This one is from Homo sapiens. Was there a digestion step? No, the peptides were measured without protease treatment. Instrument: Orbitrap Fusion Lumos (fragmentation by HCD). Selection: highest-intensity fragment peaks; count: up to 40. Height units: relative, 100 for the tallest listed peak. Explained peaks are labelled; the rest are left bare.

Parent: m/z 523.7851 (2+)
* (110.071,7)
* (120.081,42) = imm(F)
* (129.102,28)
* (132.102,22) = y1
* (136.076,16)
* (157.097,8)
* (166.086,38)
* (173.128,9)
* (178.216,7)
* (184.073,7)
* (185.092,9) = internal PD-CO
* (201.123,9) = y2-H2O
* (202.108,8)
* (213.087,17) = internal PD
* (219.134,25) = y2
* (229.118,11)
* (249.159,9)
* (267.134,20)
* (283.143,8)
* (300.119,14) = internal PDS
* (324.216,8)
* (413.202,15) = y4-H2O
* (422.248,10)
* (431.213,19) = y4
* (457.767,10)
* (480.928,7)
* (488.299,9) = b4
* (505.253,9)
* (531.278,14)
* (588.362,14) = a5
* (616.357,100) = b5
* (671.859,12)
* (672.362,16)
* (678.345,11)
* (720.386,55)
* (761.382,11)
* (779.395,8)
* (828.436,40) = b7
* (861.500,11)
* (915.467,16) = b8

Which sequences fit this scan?
FRLAQPDSL
Assignment confidence: secure, 99%

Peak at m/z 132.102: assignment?
The m/z 132.102 peak is y1, meaning the last residue (L), charge 1+.

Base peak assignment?
The ion observed at m/z 616.357 is b5. It represents the first 5 residues (FRLAQ), charge 1+.